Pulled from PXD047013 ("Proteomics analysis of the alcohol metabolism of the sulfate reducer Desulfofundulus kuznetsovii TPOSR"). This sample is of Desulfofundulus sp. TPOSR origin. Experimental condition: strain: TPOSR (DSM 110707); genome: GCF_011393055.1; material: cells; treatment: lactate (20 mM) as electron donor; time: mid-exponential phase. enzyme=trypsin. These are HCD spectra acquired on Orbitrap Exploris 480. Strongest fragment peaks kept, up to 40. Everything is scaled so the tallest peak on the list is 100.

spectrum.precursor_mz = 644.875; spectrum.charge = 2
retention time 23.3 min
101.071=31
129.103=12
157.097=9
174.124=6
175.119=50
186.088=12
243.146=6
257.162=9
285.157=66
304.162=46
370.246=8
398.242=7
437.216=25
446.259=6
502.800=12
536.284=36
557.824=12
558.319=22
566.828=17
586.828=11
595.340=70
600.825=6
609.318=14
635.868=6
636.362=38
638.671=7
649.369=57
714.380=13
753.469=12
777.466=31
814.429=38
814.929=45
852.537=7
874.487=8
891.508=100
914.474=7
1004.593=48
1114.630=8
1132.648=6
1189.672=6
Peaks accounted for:
175.119: y1 +R
437.216: y3 +FD
536.284: y4 +V
649.369: y5 +L
777.466: y6 +K
891.508: y7 +N
446.259: y7++
1004.593: y8 +I
502.800: y8++
1132.648: y9 +Q
566.828: y9++
1189.672: y10 +G
595.340: y10++
157.097: b2 +VG
285.157: b3 +Q
398.242: b4 +I
753.469: b7 +NKL
852.537: b8 +V
1114.630: b10 +FD
557.824: b10++
874.487: y7-NH3
558.319: y9-NH3++
586.828: y10-NH3++
129.103: a2
257.162: a3
370.246: a4
635.868: p-H2O++
636.362: p-NH3++
186.088: internal GQ
243.146: internal NK
101.071: Imm-Q
Proposed peptide: VGQINKLVFDR
Confidence in the match: 99%
Formula: C58H97N17O16
Monoisotopic mass: 1287.7299 Da
Backbone bonds with an ion: 9 of 10
Neutral mass: 1287.735 Da
Residues whose order the peaks leave open: F9-D10